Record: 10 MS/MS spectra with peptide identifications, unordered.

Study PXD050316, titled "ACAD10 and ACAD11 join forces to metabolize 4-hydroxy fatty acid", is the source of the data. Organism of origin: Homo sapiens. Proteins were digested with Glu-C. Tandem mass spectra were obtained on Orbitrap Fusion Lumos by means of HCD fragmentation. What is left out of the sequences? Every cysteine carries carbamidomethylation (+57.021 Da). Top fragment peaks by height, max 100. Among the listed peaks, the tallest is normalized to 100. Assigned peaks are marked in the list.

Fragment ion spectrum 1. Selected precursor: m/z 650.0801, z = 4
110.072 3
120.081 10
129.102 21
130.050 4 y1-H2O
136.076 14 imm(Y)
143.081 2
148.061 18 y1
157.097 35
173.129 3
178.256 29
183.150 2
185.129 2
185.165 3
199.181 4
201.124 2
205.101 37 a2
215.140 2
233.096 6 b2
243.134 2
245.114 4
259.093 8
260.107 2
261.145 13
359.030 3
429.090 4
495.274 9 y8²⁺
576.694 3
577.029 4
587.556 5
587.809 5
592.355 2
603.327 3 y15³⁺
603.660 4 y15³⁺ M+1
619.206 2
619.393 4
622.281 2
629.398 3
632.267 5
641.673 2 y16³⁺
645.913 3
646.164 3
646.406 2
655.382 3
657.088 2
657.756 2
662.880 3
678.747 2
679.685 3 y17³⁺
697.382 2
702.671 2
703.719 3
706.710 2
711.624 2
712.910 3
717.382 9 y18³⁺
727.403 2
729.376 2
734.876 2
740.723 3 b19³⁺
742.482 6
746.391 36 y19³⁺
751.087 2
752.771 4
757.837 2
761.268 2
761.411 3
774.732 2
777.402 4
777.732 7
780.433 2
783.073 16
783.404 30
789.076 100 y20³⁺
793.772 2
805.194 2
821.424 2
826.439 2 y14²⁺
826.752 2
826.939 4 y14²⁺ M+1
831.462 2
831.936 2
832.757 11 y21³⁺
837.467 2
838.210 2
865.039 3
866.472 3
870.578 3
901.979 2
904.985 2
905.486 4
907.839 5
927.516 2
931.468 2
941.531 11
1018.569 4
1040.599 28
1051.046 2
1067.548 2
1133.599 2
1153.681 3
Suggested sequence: TMQSLNDRLASYLDRVRSLETE 0.90

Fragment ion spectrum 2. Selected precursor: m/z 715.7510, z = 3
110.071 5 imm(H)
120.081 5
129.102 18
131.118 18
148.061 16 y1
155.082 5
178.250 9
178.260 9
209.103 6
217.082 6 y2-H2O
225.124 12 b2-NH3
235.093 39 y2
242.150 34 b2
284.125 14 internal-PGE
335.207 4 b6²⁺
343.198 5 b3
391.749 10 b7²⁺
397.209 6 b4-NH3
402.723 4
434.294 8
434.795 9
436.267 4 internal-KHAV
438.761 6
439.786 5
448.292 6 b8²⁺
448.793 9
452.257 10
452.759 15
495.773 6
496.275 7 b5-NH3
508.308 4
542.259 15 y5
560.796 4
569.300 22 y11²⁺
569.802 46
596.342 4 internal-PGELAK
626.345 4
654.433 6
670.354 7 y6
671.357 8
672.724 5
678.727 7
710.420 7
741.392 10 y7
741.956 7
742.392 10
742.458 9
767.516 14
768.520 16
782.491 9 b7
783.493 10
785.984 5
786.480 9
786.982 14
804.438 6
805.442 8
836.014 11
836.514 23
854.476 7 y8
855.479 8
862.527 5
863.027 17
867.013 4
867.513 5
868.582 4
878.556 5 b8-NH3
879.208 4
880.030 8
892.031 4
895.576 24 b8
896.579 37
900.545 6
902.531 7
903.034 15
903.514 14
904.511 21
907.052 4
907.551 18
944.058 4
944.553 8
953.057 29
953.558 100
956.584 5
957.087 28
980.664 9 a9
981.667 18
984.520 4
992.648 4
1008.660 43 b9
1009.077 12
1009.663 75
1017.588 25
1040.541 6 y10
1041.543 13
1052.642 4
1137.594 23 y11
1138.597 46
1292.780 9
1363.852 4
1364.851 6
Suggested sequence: IQTAVRLLLPGELAKHAVSE 0.99

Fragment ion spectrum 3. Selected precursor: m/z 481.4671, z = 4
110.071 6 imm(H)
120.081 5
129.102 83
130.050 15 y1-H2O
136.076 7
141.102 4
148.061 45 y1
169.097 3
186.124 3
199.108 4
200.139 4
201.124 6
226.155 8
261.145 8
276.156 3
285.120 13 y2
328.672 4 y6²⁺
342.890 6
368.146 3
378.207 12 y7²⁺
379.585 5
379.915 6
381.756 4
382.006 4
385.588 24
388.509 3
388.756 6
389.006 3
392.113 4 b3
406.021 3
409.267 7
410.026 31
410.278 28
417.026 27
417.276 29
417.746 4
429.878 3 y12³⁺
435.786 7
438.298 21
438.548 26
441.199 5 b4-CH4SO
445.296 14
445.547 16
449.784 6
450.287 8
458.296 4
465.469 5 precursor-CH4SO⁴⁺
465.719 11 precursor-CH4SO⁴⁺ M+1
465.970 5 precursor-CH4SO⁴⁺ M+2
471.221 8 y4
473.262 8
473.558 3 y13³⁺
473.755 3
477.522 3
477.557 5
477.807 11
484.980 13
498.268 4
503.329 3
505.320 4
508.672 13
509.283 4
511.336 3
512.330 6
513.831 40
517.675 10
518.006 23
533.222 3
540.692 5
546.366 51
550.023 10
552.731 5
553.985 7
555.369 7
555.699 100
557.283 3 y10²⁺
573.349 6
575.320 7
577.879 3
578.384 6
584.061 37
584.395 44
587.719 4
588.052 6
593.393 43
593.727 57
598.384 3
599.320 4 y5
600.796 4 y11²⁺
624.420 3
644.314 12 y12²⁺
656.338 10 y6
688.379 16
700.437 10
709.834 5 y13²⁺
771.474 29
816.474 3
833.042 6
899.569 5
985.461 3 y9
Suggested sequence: M[Oxidation]EDLMSSKDDVGKSVHE 0.85; or other 0.15

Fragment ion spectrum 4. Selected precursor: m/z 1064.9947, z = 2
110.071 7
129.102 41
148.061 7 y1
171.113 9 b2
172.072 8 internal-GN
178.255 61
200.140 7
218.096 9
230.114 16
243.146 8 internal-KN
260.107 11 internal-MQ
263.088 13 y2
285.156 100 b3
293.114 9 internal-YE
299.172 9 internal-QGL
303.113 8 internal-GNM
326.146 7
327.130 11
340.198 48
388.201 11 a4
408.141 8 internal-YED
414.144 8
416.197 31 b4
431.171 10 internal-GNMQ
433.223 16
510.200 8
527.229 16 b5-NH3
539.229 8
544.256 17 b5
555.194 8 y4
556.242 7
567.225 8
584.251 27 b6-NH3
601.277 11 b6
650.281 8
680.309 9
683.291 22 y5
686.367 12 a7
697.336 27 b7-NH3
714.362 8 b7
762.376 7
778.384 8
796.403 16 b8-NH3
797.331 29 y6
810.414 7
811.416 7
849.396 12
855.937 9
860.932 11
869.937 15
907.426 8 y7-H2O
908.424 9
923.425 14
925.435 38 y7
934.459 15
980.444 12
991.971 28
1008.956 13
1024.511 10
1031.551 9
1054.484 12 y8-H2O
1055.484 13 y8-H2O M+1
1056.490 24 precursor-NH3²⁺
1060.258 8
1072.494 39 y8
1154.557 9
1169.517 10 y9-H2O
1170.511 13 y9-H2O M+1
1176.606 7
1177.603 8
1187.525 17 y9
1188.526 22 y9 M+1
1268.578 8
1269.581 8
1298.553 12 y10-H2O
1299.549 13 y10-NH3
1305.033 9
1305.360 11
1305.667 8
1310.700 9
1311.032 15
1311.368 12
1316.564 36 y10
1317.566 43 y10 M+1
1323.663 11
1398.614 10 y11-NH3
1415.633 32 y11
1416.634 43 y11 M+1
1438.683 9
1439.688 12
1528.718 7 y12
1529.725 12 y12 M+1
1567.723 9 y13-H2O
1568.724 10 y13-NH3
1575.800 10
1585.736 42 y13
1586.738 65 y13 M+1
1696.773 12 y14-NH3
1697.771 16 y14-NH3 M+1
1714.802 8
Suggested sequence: LGNMQGLVEDFKNKYEDE 0.99

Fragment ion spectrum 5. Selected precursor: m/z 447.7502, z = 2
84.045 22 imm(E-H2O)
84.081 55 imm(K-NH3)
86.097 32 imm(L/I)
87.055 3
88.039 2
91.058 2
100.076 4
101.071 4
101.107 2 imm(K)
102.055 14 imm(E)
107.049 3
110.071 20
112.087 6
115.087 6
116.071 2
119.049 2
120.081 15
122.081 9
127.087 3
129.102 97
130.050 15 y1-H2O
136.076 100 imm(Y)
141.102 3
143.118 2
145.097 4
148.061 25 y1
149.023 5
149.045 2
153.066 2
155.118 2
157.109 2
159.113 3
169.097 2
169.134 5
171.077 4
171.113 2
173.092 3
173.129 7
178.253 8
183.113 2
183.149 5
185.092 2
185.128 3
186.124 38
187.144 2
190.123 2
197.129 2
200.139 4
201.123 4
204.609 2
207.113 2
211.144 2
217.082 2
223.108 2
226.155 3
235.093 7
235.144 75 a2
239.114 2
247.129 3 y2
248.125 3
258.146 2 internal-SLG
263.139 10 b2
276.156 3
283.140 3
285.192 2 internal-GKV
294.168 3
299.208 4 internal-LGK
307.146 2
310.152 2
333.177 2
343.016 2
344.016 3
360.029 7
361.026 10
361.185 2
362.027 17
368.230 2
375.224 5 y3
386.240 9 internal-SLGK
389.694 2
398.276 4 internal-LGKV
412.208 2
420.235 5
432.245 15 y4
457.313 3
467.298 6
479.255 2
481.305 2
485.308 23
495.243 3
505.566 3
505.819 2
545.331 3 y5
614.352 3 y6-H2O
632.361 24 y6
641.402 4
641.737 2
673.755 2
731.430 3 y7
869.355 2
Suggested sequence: YVSLGKVE 0.99

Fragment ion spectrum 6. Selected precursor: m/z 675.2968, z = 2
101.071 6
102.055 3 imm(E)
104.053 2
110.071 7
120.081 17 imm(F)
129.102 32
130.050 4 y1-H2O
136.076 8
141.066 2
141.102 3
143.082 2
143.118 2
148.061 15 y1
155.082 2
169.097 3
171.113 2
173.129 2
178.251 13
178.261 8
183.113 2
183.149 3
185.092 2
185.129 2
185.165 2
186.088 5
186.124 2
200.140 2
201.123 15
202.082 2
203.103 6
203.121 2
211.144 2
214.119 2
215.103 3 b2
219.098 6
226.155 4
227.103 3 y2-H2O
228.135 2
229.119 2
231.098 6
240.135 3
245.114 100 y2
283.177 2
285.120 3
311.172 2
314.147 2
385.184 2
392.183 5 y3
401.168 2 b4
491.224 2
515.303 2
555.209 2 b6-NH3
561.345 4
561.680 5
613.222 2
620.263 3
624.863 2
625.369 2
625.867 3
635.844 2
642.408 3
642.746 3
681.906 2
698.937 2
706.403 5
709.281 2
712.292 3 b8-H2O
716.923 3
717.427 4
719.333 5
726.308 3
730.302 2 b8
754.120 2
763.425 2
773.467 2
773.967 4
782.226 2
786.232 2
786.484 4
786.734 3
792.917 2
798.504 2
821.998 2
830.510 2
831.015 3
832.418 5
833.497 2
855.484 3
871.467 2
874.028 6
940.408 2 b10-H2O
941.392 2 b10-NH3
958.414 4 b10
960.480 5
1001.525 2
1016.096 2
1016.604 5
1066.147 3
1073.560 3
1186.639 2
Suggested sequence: VDADGNGTIDFPE 0.98

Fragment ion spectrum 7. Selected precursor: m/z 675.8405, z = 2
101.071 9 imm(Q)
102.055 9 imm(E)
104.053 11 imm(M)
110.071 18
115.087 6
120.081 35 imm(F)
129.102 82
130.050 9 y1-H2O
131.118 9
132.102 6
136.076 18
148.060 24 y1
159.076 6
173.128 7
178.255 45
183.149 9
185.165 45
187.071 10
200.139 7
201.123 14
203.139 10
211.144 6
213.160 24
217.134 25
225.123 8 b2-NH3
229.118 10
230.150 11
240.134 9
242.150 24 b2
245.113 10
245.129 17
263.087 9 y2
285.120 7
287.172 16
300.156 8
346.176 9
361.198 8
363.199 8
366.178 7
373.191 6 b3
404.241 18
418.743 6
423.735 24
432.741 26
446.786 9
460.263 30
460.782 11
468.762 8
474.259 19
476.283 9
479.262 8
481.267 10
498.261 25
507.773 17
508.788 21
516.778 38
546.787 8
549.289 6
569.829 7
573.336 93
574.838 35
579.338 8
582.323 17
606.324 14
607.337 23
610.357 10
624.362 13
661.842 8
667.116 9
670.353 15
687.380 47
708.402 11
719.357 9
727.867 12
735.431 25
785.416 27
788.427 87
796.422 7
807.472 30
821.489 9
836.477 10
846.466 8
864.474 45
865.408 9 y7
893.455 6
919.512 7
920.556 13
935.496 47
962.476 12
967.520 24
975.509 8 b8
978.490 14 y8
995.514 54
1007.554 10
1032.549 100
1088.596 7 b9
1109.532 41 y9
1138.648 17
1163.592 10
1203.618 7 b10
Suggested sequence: IQMLARDFLDE 0.90

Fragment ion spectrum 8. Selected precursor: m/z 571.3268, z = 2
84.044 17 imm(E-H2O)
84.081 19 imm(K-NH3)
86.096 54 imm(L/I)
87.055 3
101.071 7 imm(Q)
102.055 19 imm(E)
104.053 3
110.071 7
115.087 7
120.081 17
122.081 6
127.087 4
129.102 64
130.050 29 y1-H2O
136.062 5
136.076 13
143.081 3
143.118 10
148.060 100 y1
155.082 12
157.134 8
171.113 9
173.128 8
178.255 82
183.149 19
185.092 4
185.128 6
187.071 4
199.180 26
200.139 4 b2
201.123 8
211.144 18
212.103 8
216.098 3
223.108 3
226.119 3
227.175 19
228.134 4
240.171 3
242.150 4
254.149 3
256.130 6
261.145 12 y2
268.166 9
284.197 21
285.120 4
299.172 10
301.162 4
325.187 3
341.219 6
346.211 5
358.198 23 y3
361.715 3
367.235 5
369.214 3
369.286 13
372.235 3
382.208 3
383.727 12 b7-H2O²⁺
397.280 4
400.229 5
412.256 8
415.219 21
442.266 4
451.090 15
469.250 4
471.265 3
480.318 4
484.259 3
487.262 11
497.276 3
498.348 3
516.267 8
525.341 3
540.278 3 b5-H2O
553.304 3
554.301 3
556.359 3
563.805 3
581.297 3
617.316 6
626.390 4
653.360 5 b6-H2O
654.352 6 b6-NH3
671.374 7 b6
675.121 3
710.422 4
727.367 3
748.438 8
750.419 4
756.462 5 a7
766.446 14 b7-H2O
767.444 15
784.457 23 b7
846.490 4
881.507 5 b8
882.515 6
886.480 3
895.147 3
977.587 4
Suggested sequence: KATQELIPIE 0.90
Probably co-isolated: LLGIQTTGPLE (2+, m/z 571.33): 227.18 b2; 284.20 b3; 397.28 b4; 415.22 y4; 516.27 y5; 525.34 b5; 617.32 y6; 626.39 b6

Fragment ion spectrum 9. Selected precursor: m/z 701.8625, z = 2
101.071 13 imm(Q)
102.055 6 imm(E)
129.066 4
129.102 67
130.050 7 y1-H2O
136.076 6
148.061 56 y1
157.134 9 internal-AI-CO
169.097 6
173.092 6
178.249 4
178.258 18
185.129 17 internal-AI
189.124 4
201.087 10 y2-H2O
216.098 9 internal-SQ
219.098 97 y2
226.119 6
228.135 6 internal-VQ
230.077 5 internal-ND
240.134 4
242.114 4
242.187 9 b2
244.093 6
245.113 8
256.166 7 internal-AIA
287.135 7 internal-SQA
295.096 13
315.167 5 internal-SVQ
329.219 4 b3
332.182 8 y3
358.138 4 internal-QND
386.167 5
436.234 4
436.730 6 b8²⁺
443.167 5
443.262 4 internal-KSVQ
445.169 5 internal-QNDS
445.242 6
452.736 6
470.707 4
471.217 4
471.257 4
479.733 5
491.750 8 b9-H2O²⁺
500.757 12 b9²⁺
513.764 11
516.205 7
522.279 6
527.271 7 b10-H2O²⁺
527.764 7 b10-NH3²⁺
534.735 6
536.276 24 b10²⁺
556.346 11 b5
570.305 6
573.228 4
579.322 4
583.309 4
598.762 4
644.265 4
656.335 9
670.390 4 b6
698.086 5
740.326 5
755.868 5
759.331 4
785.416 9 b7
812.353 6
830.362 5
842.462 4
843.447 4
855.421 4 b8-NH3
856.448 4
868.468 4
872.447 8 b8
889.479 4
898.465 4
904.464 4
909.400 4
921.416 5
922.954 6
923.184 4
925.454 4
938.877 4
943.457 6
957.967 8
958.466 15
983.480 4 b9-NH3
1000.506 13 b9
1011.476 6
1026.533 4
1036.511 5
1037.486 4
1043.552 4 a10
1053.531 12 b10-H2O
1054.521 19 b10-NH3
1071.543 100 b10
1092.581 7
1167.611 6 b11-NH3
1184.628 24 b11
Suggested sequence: LKSVQNDSQAIAE 0.98

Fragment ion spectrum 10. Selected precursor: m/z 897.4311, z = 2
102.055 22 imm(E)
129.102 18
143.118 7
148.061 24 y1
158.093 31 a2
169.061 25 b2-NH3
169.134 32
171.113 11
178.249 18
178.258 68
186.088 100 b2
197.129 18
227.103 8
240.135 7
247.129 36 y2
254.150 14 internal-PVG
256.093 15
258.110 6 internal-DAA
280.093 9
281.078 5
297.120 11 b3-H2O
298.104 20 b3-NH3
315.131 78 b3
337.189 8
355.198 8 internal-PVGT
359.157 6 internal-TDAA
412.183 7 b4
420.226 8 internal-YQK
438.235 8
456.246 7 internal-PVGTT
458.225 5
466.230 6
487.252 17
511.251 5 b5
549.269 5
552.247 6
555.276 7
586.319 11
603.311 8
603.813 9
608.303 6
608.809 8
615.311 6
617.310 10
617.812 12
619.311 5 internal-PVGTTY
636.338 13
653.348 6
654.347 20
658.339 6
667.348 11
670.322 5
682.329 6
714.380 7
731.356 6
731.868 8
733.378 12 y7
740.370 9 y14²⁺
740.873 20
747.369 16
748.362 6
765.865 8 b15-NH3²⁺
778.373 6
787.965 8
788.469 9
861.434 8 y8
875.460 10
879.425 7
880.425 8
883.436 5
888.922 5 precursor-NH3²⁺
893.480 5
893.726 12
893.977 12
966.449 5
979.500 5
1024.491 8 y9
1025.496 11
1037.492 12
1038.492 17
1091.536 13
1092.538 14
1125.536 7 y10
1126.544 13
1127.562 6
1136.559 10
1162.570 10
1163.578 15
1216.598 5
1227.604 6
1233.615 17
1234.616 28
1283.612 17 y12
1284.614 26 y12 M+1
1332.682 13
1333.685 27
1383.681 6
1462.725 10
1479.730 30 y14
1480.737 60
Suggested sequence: NAEPVGTTYQKTDAAVE 0.99